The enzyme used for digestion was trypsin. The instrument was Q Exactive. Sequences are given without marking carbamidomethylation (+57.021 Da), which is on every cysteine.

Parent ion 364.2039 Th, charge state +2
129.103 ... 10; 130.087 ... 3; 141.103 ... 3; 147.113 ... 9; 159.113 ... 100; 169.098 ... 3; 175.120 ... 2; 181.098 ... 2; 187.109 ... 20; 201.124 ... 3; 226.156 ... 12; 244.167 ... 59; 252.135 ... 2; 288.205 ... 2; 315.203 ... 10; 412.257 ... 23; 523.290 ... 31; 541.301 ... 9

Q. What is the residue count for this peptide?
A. 7 residues long.

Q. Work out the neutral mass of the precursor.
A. Result 726.393 Da; calc: (m/z − 1.00728) × 2.

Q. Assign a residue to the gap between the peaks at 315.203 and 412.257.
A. For a gap of 97.054, the match is proline (P), with residue mass 97.053.

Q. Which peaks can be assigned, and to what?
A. 147.113 y1 | 244.167 y2 | 315.203 y3 | 412.257 y4 | 541.301 y5 | 187.109 b2 | 129.103 y1-H2O | 130.087 y1-NH3 | 226.156 y2-H2O | 523.290 y5-H2O | 169.098 b2-H2O | 159.113 a2

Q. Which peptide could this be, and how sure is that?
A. SVEPAPK
Probability: 99%

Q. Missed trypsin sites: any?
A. None were missed.

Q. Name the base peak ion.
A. At m/z 159.113: a2, corresponding to the first 2 residues (SV), charge 1+, minus CO.

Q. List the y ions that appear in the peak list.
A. y1, y2, y3, y4 and y5.

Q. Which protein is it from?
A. Aspartate aminotransferase, mitochondrial (ASP1, P46643), residues 35 to 41; number of other genes with the same peptide: 2.